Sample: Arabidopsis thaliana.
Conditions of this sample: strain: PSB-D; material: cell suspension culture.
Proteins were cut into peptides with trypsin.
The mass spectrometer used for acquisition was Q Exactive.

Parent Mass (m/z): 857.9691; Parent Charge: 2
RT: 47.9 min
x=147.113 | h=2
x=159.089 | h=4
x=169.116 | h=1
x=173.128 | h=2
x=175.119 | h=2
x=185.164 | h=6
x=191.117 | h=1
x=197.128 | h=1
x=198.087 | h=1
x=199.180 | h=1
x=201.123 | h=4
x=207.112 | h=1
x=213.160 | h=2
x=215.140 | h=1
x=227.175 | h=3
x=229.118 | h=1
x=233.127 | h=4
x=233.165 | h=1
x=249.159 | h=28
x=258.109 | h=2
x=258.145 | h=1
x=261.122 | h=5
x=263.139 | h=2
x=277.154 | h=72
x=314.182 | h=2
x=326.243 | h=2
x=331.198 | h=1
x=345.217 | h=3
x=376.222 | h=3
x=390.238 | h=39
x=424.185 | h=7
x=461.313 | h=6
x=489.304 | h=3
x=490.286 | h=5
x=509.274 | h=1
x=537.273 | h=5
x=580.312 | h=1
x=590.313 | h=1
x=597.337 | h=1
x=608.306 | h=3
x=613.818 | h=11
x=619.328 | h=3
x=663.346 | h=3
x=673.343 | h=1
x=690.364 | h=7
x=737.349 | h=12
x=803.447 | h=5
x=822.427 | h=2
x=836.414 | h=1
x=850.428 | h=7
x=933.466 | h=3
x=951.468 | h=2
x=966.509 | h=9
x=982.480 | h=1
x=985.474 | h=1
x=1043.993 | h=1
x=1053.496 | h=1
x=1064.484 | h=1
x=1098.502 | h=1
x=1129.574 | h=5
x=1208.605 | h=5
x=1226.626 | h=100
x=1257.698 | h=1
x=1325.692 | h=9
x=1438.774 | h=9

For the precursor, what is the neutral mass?
Neutral mass = 2 × (m/z − 1.00728) = 1713.924 Da.

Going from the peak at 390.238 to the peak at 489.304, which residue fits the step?
The two peaks differ by 99.066; this matches valine (V), residue mass 99.068.

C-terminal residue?
Lysine (K)

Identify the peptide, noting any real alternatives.
  YLLVPYYLAELTEK (almost certain)

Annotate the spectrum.
147.113 is y1, 185.164 is int LV-CO, 197.128 is int VP, 199.180 is int LL-CO, 213.160 is int LV, 215.140 is int LT, 227.175 is int LL, 233.127 is int PY-CO, 249.159 is a2, 258.145 is y2-H2O, 261.122 is int PY, 277.154 is b2, 326.243 is int LLV, 390.238 is b3, 424.185 is int PYY, 461.313 is a4, 489.304 is b4, 490.286 is y4, 537.273 is int PYYL, 608.306 is int PYYLA, 613.818 is y10 2+, 619.328 is y5, 663.346 is y11 2+, 673.343 is y6-NH3, 690.364 is y6, 737.349 is int PYYLAE, 803.447 is y7, 966.509 is y8, 1129.574 is y9, 1208.605 is y10-H2O, 1226.626 is y10, 1325.692 is y11, 1438.774 is y12

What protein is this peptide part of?
PP2A regulatory subunit TAP46 (TAP46, Q8LDQ4), residues 71 to 84 (other genes whose proteins hold it: 3).

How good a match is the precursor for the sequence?
m/z (calc) = 857.9687; error = +0.4 ppm.

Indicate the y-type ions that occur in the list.
y1, y4, y5, y6, y7, y8, y9, y10, y11 and y12.